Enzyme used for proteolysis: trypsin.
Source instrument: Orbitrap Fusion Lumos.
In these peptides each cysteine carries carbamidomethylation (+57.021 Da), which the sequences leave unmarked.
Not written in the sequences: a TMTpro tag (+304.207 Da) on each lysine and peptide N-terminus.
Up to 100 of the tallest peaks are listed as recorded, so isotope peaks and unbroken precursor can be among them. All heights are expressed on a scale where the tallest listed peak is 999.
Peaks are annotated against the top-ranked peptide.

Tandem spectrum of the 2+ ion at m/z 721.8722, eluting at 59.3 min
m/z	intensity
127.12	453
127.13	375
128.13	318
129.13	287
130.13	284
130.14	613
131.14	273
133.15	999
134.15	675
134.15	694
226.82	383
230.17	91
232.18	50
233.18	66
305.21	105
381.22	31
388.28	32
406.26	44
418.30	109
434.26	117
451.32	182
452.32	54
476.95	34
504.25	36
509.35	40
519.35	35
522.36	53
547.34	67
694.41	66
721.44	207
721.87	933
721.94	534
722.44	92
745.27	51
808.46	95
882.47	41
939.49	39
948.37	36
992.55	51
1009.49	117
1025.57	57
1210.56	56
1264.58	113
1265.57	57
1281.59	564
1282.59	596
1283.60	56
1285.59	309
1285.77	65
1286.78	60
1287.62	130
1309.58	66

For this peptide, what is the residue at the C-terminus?
Arginine (R)

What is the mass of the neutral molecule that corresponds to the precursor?
M = (m/z − 1.00728) × 2 = 1441.730 Da.

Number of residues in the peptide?
It contains 9 residues.

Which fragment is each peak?
y4 504.25, y8 1009.49, b1 +E 434.26, b2 +I 547.34, b3 +F 694.41, b4 +N 808.46, b5 +M 939.49, a1 406.26, a2 519.35, prec^2 721.87, cleaved tag 305.21, reporter ion 127.12, reporter ion 127.13, reporter ion 128.13, reporter ion 129.13, reporter ion 130.13, reporter ion 130.14, reporter ion 131.14, reporter ion 133.15, reporter ion 134.15, reporter ion 134.15

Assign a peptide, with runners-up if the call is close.
EIFNMSNQR
Assignment confidence: near certain, 99%
Alternative assignments: none in contention

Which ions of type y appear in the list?
y4 and y8.